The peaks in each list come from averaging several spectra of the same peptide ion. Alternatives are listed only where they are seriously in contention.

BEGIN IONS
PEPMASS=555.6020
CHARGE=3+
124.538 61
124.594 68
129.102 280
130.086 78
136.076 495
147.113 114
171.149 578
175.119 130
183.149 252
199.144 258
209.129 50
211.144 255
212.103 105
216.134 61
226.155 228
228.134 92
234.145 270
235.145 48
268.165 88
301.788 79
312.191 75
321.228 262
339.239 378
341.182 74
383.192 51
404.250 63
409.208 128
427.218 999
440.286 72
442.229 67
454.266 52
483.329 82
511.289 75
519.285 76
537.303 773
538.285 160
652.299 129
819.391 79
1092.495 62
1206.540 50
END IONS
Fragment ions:
ion	m/z
a2	171.149
Y immonium	136.076
y1-H2O	129.102
y2	234.145
b2	199.144
y12++	652.299
y1	147.113
y1-NH3	130.086
y4	404.250
y10	1092.495
y2-H2O	216.134
y11	1206.540
y2 M+1	235.145
Top hit: VVYPNSGEHYDAVSK (secure)
Modified residues: none | Formula: C74H109N19O25 | Monoisotopic mass: 1663.7842 Da | Bonds covered: 7 of 14 | Stretches of unproven order: S6-D11, A12-V13

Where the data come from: Organism(s): Escherichia coli. Fragmentation used: HCD.